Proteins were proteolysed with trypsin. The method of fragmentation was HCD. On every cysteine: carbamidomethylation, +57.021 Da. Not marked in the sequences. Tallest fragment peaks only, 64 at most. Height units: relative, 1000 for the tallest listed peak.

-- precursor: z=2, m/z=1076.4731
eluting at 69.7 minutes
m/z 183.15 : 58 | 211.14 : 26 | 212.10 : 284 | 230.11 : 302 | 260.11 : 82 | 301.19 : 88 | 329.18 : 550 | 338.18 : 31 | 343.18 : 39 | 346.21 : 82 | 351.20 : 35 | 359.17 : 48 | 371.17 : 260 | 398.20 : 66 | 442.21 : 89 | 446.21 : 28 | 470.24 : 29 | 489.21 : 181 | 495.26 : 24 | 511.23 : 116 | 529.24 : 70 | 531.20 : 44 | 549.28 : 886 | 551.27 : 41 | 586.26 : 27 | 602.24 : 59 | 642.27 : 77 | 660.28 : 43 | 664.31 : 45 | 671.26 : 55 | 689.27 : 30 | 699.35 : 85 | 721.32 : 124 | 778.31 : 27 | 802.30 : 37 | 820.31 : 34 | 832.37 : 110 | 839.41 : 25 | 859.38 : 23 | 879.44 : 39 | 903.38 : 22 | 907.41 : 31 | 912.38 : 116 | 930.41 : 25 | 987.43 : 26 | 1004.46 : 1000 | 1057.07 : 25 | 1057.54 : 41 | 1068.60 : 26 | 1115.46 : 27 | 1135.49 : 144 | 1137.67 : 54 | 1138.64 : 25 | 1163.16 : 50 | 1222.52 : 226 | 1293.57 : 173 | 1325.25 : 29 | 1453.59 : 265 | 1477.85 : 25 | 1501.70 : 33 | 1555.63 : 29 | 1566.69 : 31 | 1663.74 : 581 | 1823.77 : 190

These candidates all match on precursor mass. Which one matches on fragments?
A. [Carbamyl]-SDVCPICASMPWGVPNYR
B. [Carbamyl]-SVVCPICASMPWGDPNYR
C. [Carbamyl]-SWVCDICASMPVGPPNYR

B; [Carbamyl]-SVVCPICASMPWGDPNYR. Series b and y, matched ions: 2 for A, 22 for B and 2 for C.

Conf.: 99%
Peak labels: PI-CO internal = 183.15, PI internal = 211.14, b2-H2O = 212.10, b2 = 230.11, VC internal = 260.11, a3 = 301.19, b3 = 329.18, y2 = 338.18, VVC internal = 359.17, CPI internal = 371.17, PICA internal = 442.21, VCPI internal = 470.24, b4 = 489.21, PICAS internal = 529.24, CPIC internal = 531.20, y4 = 549.28, b5 = 586.26, PICASM internal = 660.28, y5 = 664.31, b6 = 699.35, y6 = 721.32, y14++ = 832.37, b7 = 859.38, y15-H2O++ = 903.38, y7 = 907.41, y15++ = 912.38, b8 = 930.41, y8-NH3 = 987.43, y8 = 1004.46, y9 = 1135.49, y10 = 1222.52, y11 = 1293.57, y12 = 1453.59, y13 = 1566.69, y14 = 1663.74, y15 = 1823.77